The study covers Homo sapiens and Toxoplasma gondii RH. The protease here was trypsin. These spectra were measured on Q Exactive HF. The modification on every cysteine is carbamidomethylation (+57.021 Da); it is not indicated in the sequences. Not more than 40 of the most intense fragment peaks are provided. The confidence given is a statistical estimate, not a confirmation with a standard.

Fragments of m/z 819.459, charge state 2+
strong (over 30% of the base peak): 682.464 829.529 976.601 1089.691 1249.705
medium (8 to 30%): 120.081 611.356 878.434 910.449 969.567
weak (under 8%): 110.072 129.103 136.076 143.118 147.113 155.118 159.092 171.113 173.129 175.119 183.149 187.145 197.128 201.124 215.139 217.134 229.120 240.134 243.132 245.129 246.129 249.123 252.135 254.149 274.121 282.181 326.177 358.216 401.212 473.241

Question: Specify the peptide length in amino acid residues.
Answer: The peptide has 14 residues.

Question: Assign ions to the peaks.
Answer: 175.119 y1 | 682.464 y6 | 829.529 y7 | 976.601 y8 | 1089.691 y9 | 1249.705 y10 | 201.124 b2 | 173.129 a2 | 217.134 int(FP-CO) | 245.129 int(FP) | 246.129 int(CL-CO) | 274.121 int(CL) | 282.181 int(PAL) | 120.081 imm. F

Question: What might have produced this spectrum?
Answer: ISSTCLFFPALLLR - 99%